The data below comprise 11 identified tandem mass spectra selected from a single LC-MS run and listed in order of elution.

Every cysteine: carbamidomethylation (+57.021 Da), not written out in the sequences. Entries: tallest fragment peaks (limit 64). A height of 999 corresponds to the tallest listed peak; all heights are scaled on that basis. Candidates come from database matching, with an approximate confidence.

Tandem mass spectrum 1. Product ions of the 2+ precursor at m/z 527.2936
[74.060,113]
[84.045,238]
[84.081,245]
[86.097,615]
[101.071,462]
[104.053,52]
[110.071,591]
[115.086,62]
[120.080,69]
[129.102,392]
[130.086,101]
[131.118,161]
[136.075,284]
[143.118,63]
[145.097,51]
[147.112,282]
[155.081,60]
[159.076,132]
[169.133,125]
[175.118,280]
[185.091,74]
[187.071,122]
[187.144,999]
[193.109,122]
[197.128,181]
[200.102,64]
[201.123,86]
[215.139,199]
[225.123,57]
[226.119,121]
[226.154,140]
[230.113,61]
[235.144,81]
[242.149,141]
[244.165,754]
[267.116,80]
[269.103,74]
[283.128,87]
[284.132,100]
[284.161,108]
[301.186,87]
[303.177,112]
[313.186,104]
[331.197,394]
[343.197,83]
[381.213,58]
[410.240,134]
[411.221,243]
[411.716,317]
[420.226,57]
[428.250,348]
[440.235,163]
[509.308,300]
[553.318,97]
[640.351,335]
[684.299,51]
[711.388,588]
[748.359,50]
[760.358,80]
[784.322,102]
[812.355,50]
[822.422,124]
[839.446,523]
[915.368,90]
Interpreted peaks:
mz,ion
175.118,y1
303.177,y2
440.235,y3
553.318,y4
640.351,y5
711.388,y6
839.446,y7
420.226,y7 2+
215.139,b2
343.197,b3
822.422,y7-NH3
411.221,y7-H2O 2+
411.716,y7-NH3 2+
197.128,b2-H2O
74.060,a1
187.144,a2
159.076,internal-AS
200.102,internal-QA
201.123,internal-SL
242.149,internal-LQ
313.186,internal-LQA
84.045,imm Q-NH3
86.097,imm L/I
101.071,imm Q
110.071,imm H
Peptide matches:
- TLQASLHQR - near certain, 99%
Explained intensity: 55%
Bond coverage: 7 of 8
Source protein: Early endosome antigen 1 (Eea1, Q8BL66)
Residues: 334-342

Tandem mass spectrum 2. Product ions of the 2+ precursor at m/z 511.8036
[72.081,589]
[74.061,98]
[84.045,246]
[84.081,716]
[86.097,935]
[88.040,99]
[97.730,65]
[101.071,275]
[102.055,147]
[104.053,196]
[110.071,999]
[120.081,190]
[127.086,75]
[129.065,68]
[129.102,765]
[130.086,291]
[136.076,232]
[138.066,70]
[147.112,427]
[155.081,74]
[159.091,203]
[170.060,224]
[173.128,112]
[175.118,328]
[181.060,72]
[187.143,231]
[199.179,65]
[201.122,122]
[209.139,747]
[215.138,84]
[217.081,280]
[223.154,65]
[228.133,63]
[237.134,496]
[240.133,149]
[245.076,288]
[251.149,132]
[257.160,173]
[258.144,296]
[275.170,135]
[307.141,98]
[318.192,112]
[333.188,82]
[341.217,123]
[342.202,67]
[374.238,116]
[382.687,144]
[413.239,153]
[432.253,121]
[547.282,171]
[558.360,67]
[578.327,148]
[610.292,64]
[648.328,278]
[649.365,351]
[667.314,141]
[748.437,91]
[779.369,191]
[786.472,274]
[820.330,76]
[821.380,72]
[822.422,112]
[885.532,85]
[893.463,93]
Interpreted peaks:
mz,ion
147.112,y1
275.170,y2
374.238,y3
558.360,y5
786.472,y7
885.532,y8
237.134,b2
578.327,b5
649.365,b6
748.437,b7
129.102,y1-H2O
130.086,y1-NH3
257.160,y2-H2O
258.144,y2-NH3
318.192,b3-H2O
209.139,a2
228.133,internal-VQ
342.202,internal-VEL
413.239,internal-VELA
72.081,imm V
84.045,imm E-H2O
84.081,imm K-NH3
86.097,imm L/I
101.071,imm Q
102.055,imm E
110.071,imm H
Peptide matches:
- HVVELAVQK - near certain, 99%
Explained intensity: 62%
Bond coverage: 7 of 8
Source protein: Ran-binding protein 6 (Ranbp6, Q8BIV3)
Residues: 548-556

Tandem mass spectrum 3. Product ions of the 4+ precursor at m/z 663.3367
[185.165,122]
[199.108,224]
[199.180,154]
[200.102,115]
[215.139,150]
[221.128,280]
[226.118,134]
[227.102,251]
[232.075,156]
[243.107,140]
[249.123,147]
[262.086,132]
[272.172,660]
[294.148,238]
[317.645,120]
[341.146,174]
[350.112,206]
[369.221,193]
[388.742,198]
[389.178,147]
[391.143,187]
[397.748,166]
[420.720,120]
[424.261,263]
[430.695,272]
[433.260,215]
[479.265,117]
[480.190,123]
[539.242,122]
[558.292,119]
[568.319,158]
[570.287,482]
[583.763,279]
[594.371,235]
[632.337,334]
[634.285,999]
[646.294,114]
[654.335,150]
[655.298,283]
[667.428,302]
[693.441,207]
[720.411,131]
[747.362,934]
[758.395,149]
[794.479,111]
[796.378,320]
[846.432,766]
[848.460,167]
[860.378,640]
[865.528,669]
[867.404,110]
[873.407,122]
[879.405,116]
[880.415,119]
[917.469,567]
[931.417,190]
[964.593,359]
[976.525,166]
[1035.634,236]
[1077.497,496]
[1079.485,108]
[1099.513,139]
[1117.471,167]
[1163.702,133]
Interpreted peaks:
mz,ion
294.148,y2
634.285,y5
317.645,y5 2+
860.378,y7
430.695,y7 2+
931.417,y8
1117.471,y10
594.371,b5
693.441,b6
794.479,b7
397.748,b7 2+
865.528,b8
433.260,b8 2+
964.593,b9
1035.634,b10
1163.702,b11
570.287,y5-CH4SO
796.378,y7-CH4SO
388.742,b7-H2O 2+
424.261,b8-H2O 2+
185.165,a2
341.146,internal-PQD
Peptide matches:
- VLRPQVTAVAQQNQGEAPEPQDM(ox)K - near certain, 99%
Explained intensity: 40%
Bond coverage: 12 of 23
Source protein: Cytoplasmic dynein 1 heavy chain 1 (Dync1h1, Q9JHU4)
Residues: 481-504

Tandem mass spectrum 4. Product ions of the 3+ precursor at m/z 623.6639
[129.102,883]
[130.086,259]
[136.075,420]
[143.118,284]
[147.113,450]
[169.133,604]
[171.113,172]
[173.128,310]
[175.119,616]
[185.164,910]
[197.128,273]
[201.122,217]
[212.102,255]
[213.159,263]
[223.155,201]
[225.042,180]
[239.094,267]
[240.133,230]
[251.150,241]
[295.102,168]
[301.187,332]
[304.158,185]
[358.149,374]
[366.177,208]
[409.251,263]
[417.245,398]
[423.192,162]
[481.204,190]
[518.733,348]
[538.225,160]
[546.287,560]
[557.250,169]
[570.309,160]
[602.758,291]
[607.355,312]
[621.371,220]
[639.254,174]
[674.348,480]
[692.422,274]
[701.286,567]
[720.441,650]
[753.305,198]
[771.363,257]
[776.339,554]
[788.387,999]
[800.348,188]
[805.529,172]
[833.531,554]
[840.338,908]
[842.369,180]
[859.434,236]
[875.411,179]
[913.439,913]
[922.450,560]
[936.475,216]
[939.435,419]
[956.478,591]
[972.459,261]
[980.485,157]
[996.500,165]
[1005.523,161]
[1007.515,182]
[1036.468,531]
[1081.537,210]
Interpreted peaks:
mz,ion
147.113,y1
423.192,y3
212.102,y3 2+
639.254,y5
753.305,y6
840.338,y7
1036.468,y9
518.733,y9 2+
607.355,b5
720.441,b6
833.531,b7
129.102,y1-H2O
130.086,y1-NH3
776.339,y7-CH4SO
875.411,y8-CH4SO
972.459,y9-CH4SO
805.529,a7
366.177,internal-DHL
Peptide matches:
- LKDHLLIPVSNSEM(ox)EK - near certain, 99%
Explained intensity: 31%
Bond coverage: 8 of 15
Source protein: N(G),N(G)-dimethylarginine dimethylaminohydrolase 1 (Ddah1, Q9CWS0)
Residues: 252-267
Probable co-eluting peptide: IVYGHLDDPANQEIER, 3+, precursor 623.64. Ions: y1 175.119, b2 213.159, y3 417.245, y4 546.287, y5 674.348, y6 788.387, b8 913.439, y8 956.478, b10 1081.537

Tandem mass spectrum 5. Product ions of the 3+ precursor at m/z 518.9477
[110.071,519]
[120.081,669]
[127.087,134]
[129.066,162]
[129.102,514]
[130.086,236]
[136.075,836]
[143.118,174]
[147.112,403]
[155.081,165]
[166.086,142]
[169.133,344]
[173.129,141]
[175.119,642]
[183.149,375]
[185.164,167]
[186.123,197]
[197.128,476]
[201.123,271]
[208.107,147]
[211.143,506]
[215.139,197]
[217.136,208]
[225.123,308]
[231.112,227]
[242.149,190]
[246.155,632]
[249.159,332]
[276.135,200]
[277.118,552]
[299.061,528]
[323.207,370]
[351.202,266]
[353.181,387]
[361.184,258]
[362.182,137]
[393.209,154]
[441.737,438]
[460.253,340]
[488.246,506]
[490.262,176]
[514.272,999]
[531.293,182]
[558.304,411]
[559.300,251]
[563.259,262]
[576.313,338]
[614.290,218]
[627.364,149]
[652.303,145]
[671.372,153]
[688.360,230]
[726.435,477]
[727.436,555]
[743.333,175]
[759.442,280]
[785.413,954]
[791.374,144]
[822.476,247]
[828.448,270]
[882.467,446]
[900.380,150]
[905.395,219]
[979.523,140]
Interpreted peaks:
mz,ion
175.119,y1
488.246,y4
688.360,y6
785.413,y7
393.209,y7 2+
882.467,y8
441.737,y8 2+
979.523,y9
490.262,y9 2+
576.313,b6
208.107,b2-H2O
362.182,b4-H2O
558.304,b6-H2O
351.202,internal-PGPV
Peptide matches:
- QPPGPVPPPSLPSER - very likely, 90%
Explained intensity: 24%
Bond coverage: 6 of 14
Source protein: ARF GTPase-activating protein GIT1 (Git1, Q68FF6)
Residues: 482-496

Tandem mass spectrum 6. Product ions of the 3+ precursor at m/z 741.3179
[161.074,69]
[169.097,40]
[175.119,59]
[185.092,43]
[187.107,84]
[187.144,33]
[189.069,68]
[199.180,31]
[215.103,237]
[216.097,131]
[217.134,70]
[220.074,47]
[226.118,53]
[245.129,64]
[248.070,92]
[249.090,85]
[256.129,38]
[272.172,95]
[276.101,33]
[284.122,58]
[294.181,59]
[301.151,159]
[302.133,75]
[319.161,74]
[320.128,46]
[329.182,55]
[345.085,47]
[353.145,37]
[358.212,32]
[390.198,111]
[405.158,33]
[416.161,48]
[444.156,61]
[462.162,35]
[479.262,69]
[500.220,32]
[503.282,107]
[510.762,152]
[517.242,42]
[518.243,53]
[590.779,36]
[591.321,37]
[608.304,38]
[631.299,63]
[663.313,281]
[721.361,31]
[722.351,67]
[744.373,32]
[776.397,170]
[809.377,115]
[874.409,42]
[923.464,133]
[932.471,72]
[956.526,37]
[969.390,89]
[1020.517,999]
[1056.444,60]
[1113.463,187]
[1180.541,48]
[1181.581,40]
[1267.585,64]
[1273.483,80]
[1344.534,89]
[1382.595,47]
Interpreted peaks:
mz,ion
294.181,y2
479.262,y4
608.304,y5
722.351,y6
809.377,y7
1056.444,y9
1113.463,y10
1273.483,y11
1344.534,y12
189.069,b2
276.101,b3
517.242,b5
500.220,b5-NH3
161.074,a2
Peptide matches:
- GMSQLITM(ox)ACGSCSNENAFK - near certain, 99%
Explained intensity: 18%
Bond coverage: 12 of 19
Source protein: 4-aminobutyrate aminotransferase, mitochondrial (Abat, P61922)
Residues: 154-173
Probable co-eluting peptide: VDSCPFICLGGEK, 2+, precursor 741.34. Ions: b2 215.103, b3 302.133, y4 390.198, b4 462.162, y5 503.282, y6 663.313, y7 776.397, y8 923.464, y9 1020.517, y10 1180.541, y11 1267.585

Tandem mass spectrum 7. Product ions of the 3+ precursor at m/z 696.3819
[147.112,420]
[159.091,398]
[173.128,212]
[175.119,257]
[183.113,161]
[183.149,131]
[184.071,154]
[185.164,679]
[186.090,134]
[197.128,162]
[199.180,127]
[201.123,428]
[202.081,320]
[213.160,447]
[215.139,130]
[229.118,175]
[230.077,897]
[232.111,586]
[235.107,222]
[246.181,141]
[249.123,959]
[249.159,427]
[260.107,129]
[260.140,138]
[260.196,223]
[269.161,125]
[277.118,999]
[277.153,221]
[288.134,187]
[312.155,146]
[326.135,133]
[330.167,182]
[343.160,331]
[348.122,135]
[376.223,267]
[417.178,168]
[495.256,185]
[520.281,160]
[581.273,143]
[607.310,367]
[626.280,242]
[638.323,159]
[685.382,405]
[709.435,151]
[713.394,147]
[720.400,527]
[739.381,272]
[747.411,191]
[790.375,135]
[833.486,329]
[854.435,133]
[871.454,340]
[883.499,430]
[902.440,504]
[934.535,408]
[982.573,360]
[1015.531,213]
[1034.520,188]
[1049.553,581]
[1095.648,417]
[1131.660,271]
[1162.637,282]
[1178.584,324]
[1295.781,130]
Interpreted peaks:
mz,ion
147.112,y1
246.181,y2
173.128,y3 2+
709.435,y7
883.499,y9
982.573,y10
1095.648,y11
277.118,b2
249.123,a2
312.155,internal-EVT-H2O
330.167,internal-EVT
417.178,internal-TWE
159.091,imm W
Peptide matches:
- FEVTWETVLVSSHGAVVVK - very likely, 90%
Explained intensity: 26%
Bond coverage: 8 of 18
Source protein: A-type potassium channel modulatory protein DPP6 (Dpp6, Q9Z218)
Residues: 580-598

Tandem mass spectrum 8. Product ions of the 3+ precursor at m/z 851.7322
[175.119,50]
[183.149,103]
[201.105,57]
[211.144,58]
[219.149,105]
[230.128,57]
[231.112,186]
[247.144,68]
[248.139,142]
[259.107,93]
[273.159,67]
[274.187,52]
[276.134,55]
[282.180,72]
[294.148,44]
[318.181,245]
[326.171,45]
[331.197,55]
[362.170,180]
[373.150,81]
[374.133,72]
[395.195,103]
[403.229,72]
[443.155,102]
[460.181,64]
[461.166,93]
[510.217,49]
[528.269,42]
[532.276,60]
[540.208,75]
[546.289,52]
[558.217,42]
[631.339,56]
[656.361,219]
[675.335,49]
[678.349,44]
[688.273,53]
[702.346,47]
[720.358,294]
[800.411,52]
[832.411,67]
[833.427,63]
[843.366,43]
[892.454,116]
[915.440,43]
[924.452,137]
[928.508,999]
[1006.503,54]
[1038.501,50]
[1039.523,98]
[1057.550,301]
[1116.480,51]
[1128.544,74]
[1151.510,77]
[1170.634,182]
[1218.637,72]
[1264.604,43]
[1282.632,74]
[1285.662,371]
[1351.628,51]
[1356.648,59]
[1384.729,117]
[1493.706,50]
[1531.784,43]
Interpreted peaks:
mz,ion
294.148,y2
395.195,y3
510.217,y4
720.358,y6
1282.632,y12
832.411,y15 2+
924.452,y17 2+
1038.501,y19 2+
276.134,b2
331.197,y3-CH4SO
656.361,y6-CH4SO
702.346,y6-H2O
532.276,y9-H2O 2+
1218.637,y12-CH4SO
800.411,y15-CH4SO 2+
892.454,y17-CH4SO 2+
915.440,y17-H2O 2+
1006.503,y19-CH4SO 2+
259.107,b2-NH3
373.150,b3-H2O
374.133,b3-NH3
460.181,b4-H2O
461.166,b4-NH3
558.217,b5-NH3
688.273,b6-H2O
1116.480,b10-H2O
248.139,a2
326.171,internal-PLD
Peptide matches:
- QFDSPMPSPFHGGSFTLPLDTM(ox)K - very likely, 90%
Explained intensity: 35%
Bond coverage: 9 of 22
Source protein: Microtubule-associated protein 2 (Map2, P20357)
Residues: 306-328
Probable co-eluting peptide: AVFVDLEPTVIDEVR, 2+, precursor 851.46. Ions: y1 175.119, y2 274.187, b3 318.181, y3 403.229, y5 631.339, y8 928.508, y9 1057.550, y10 1170.634, y11 1285.662, y12 1384.729

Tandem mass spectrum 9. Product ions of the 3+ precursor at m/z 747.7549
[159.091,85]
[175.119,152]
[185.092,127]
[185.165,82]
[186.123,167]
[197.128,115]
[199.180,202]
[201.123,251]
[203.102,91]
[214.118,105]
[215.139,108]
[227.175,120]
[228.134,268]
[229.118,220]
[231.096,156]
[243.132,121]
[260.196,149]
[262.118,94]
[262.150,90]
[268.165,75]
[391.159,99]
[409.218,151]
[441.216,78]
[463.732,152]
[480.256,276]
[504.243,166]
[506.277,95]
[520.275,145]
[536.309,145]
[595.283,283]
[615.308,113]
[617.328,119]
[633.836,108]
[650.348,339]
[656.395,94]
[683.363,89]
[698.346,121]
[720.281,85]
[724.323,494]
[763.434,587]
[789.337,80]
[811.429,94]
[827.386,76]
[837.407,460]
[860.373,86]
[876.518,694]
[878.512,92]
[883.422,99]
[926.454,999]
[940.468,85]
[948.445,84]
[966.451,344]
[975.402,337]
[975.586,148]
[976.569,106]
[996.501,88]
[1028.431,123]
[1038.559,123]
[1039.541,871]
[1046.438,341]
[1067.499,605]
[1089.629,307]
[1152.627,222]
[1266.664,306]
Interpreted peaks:
mz,ion
260.196,y2
536.309,y4
650.348,y5
763.434,y6
876.518,y7
975.586,y8
1089.629,y9
229.118,b2
615.308,b5
811.429,b7
926.454,b8
463.732,b8 2+
1039.541,b9
520.275,b9 2+
1152.627,b10
1266.664,b11
633.836,b11 2+
201.123,a2
186.123,internal-NV-CO
197.128,internal-PV
199.180,internal-II-CO
203.102,internal-ET-CO
214.118,internal-NV
215.139,internal-EI-CO
227.175,internal-II
228.134,internal-IN
231.096,internal-ET
243.132,internal-EI
262.118,internal-NF
391.159,internal-NFE
504.243,internal-LNFE
Peptide matches:
- VEETRPVDIINVLLNFEIK - near certain, 99%
Explained intensity: 58%
Bond coverage: 12 of 18
Source protein: Intermembrane lipid transfer protein VPS13C (Vps13c, Q8BX70)
Residues: 1412-1430

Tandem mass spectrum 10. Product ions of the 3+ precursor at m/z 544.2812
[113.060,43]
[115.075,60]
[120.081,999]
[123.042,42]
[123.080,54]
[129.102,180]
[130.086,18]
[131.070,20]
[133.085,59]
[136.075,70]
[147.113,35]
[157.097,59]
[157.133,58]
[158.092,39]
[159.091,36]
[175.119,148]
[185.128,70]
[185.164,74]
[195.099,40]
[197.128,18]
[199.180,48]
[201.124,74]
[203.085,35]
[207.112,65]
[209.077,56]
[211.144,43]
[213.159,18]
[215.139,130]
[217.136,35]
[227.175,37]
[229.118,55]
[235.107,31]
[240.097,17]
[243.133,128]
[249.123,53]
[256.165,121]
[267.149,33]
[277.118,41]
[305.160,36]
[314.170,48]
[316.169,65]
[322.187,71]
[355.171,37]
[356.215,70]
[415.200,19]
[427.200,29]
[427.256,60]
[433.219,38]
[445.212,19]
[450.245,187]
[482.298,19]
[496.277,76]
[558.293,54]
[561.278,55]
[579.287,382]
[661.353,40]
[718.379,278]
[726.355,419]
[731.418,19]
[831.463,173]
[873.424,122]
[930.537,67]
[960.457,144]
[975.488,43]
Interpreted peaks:
mz,ion
175.119,y1
322.187,y2
450.245,y3
579.287,y4
726.355,y5
873.424,y6
960.457,y7
243.133,b2
356.215,b3
427.256,b4
558.293,b5
158.092,y1-NH3
305.160,y2-NH3
433.219,y3-NH3
561.278,y4-H2O
355.171,y5-NH3 2+
215.139,a2
157.133,internal-LA-CO
185.128,internal-LA
201.124,internal-LS
203.085,internal-AM
207.112,internal-SF-CO
235.107,internal-SF
249.123,internal-FE-CO
277.118,internal-FE
314.170,internal-ELA
316.169,internal-LAM
445.212,internal-ELAM
120.081,imm F
Peptide matches:
- LELAMLSFFEQFR - near certain, 99%
Explained intensity: 64%
Bond coverage: 11 of 12
Source protein: Exportin-7 (Xpo7, Q9EPK7)
Residues: 546-558

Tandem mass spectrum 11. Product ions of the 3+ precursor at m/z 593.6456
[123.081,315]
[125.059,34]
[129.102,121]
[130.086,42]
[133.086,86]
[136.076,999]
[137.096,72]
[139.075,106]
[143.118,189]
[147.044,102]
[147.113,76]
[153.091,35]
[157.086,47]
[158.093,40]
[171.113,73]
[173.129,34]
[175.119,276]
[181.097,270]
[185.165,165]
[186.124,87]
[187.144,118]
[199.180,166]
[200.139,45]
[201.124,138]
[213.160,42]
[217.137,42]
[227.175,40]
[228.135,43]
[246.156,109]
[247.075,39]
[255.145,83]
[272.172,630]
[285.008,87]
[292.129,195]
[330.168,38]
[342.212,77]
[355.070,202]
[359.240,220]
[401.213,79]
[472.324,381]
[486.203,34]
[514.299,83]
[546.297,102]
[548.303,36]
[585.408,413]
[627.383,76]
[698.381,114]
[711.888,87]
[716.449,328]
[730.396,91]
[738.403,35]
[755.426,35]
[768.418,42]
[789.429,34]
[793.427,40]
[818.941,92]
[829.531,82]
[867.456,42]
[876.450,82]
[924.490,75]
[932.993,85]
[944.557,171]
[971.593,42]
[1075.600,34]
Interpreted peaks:
mz,ion
175.119,y1
246.156,y2
359.240,y3
472.324,y4
585.408,y5
716.449,y6
829.531,y7
944.557,y8
1075.600,y9
158.093,y1-NH3
342.212,y3-NH3
486.203,b5-H2O
Peptide matches:
- EAAMTSLMDLMLLLAR - near certain, 99%
Explained intensity: 26%
Bond coverage: 9 of 15
Source protein: Tubulin-specific chaperone D (Tbcd, Q8BYA0)
Residues: 876-891

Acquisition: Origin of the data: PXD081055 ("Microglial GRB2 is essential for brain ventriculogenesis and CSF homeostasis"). The sample originates from Mus musculus. Conditions of this sample: material: whole brain; genotype: wild type (Grb2 fl/fl control). The proteins were cleaved with trypsin. Precursors were fragmented using HCD; instrument: Q Exactive Plus.